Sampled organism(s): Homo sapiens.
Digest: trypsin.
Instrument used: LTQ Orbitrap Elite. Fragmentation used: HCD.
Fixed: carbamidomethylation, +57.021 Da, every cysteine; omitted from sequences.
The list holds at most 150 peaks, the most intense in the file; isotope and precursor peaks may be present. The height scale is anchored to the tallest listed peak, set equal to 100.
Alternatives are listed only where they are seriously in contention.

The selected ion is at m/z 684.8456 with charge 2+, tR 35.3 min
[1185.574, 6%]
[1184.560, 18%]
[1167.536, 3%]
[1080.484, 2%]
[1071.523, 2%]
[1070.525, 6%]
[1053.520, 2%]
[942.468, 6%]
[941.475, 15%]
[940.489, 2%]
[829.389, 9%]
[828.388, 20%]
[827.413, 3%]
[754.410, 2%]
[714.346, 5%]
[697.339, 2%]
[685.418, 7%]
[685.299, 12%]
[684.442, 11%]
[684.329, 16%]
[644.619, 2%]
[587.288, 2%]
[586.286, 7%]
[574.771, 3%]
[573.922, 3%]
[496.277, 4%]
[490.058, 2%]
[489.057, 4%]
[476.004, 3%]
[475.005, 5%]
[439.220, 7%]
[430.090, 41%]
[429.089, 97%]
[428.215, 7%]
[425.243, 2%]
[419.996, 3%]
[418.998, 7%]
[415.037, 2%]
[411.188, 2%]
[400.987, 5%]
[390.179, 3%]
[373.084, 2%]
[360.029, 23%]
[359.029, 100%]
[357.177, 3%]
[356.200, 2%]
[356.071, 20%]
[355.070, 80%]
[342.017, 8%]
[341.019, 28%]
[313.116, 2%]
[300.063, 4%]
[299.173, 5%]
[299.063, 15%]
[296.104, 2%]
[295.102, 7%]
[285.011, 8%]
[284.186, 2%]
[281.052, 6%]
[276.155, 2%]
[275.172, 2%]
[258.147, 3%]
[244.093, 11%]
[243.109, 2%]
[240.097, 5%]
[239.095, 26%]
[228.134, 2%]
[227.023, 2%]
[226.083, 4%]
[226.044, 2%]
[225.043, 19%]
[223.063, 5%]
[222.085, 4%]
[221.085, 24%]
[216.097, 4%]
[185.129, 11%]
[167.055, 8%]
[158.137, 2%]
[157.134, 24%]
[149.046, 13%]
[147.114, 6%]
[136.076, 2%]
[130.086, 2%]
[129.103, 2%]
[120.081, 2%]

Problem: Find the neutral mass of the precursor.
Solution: Multiplying (m/z − 1.00728) by 2 gives a neutral mass of 1367.677 Da.

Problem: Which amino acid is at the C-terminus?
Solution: Lysine, written K.

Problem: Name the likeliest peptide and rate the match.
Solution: ALNEINQFYQ(+0.98)K
ID confidence: 0.98
Competing matches: none

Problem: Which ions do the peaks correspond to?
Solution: 147.11: y1 | 276.16: y2 | 439.22: y3 | 586.29: y4 | 714.35: y5 | 828.39: y6 | 941.48: y7 | 1070.53: y8 | 1184.56: y9 | 185.13: b2 | 299.17: b3 | 428.22: b4 | 129.10: y1-H2O | 130.09: y1-NH3 | 258.15: y2-H2O | 1167.54: y9-NH3 | 411.19: b4-NH3 | 157.13: a2 | 357.18: internal LNE | 390.18: internal NQF | 120.08: imm(F) | 136.08: imm(Y) | 158.14: a2+i | 587.29: y4+i | 829.39: y6+i | 1071.52: y8+i